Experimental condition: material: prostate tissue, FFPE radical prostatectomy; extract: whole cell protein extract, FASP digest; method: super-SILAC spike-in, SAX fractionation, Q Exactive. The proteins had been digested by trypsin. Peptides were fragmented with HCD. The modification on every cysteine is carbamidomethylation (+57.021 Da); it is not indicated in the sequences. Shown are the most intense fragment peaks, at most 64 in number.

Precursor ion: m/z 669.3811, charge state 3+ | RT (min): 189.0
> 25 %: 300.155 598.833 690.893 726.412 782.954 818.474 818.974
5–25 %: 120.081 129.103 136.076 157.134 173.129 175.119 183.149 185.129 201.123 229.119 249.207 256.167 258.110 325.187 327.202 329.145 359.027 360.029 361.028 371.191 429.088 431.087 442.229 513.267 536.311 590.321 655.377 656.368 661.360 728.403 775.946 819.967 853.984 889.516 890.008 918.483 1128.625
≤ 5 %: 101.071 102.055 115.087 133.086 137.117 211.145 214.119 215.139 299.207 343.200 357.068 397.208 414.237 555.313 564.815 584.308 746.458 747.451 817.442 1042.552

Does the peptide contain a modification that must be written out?
No, there is none to report.

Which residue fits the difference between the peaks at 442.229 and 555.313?
The separation is 113.084, consistent with leucine or isoleucine (L/I) at residue mass 113.084.

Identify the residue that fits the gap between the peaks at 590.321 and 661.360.
The interval measures 71.039 and matches alanine (A), residue mass 71.037.

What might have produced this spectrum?
LDAAALAALPPLLDAVCRR
Probability: 99%

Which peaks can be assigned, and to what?
157.134 -> AL-28 internal, 175.119 -> y1, 183.149 -> LP-28 internal, 185.129 -> AL internal, 201.123 -> a2, 211.145 -> LP internal, 214.119 -> AAA internal, 229.119 -> b2, 256.167 -> AAL internal, 258.110 -> DAA internal, 300.155 -> b3, 327.202 -> AAAL internal, 329.145 -> DAAA internal, 343.200 -> a4, 371.191 -> b4, 414.237 -> a5, 442.229 -> b5, 536.311 -> PPLLD internal, 555.313 -> b6, 590.321 -> y4, 598.833 -> y10^2, 655.377 -> y11^2, 661.360 -> y5, 690.893 -> y12^2, 726.412 -> y13^2, 782.954 -> y14^2, 818.474 -> y15^2, 818.974 -> y15^2 iso1, 853.984 -> y16^2, 889.516 -> y17^2